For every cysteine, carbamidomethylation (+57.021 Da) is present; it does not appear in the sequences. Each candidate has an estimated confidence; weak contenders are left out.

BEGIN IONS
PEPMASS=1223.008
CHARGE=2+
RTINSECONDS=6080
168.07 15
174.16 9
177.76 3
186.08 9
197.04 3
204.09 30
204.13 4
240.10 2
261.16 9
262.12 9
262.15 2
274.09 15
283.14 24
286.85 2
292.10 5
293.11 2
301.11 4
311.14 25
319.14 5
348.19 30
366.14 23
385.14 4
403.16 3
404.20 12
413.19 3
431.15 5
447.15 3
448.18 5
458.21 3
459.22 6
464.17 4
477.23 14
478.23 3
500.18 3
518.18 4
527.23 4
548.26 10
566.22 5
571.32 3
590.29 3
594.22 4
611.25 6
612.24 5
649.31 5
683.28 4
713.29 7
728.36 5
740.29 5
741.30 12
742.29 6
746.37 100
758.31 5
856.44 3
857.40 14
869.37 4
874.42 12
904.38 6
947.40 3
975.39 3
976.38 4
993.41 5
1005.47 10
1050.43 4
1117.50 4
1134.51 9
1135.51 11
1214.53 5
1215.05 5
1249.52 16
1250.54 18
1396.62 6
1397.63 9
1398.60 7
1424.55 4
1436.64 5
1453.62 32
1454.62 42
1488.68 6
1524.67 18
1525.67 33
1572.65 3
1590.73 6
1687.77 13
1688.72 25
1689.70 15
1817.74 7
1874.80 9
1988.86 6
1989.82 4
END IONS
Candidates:
1. FYFNGEYAGFDEMQPTAESGGK (90%)
Mods: none | Elemental formula: C110H149N25O37S | Bonds covered: 17 of 21 | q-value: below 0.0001 | Precursor neutral mass: 2444.001 Da | Residues whose order the peaks leave open: F1-Y2, N4-E6, G21-K22
Fragment assignments: 746.37 y8, 1454.62 y14 isotope, 1453.62 y14, 348.19 y4, 311.14 b2, 283.14 a2, 1524.67 y15, 1249.52 y12, 477.23 y5, 857.40 y9-NH3, 874.42 y9, 741.30 b6-NH3, 1135.51 y11 isotope, 548.26 y6, 1005.47 y10, 262.12 int FN, 1134.51 y11, 261.16 y3, 1396.62 y13, 459.22 y5-H2O, 319.14 int FNG, 728.36 y8-H2O, 758.31 b6, 612.24 b5-NH3, 448.18 int FNGE, 740.29 b6-H2O, 649.31 y7, 464.17 int NGEY, 204.13 y2, 976.38 b8-NH3 isotope, 301.11 int NGE, 975.39 b8-NH3, 458.21 b3, 293.11 int EY

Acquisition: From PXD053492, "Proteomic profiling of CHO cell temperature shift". Biological source: Cricetulus griseus. Conditions of this sample: strain: CHO-K1 (monoclonal antibody producing); material: cells; medium: SFM-II; treatment: 37 °C (no shift). The protease used was trypsin. Instrument used: Orbitrap Eclipse. Fragmentation used: HCD.